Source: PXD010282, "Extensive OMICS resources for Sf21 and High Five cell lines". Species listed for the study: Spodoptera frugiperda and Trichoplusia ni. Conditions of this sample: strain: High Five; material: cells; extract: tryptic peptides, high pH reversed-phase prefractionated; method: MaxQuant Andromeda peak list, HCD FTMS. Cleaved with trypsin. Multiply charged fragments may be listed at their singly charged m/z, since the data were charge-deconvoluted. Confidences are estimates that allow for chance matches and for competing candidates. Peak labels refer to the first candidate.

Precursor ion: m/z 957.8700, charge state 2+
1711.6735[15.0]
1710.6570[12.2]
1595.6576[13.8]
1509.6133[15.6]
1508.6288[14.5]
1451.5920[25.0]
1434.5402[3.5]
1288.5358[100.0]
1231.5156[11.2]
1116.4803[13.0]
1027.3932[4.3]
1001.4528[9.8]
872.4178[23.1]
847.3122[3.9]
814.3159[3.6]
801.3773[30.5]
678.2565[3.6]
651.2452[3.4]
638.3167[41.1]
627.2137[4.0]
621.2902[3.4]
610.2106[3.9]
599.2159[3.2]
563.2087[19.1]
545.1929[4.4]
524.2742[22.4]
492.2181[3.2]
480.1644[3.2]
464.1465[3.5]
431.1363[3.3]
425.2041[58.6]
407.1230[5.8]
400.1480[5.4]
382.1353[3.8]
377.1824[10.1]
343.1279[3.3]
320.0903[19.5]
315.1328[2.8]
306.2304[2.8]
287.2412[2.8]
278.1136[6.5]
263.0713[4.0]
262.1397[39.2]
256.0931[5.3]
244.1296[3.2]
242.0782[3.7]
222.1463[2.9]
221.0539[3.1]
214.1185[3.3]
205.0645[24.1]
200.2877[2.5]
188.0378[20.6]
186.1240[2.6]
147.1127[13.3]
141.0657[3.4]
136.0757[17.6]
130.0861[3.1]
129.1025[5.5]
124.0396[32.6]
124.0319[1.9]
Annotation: 1288.5358 is y11; 425.2041 is y3; 638.3167 is y5; 262.1397 is y2; 801.3773 is y6; 1451.5920 is y12; 205.0645 is b2; 872.4178 is y7; 524.2742 is y4; 320.0903 is b3; 563.2087 is b6-CH4SO; 136.0757 is immonium Y; 1711.6735 is y15 isotope; 1508.6288 is y13; 1595.6576 is y14; 147.1127 is y1; 1116.4803 is y9; 1710.6570 is y15; 1231.5156 is y10; 377.1824 is internal YNV; 1001.4528 is y8; 278.1136 is internal YN; 407.1230 is b4; 129.1025 is y1-H2O; 400.1480 is b5-CH4SO; 256.0931 is b3-CH4SO; 627.2137 is b6; 263.0713 is internal M(+15.99)D; 464.1465 is b5; 621.2902 is y5-NH3; 141.0657 is b2-CH4SO; 214.1185 is internal NV; 343.1279 is b4-CH4SO; 244.1296 is y2-H2O; 599.2159 is a6; 130.0861 is y1-NH3; 186.1240 is internal NV-CO
Hits:
- GM(+15.99)DSGYGDDEAYNVYDK - firm, 99%
PTMs: oxidation on M2
Precursor error: -0.4 ppm
Intensity explained: 82%
Backbone bonds with an ion: 15 of 16
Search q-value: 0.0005
Observed mass: 1913.725 Da
Order taken from the database: G1-M2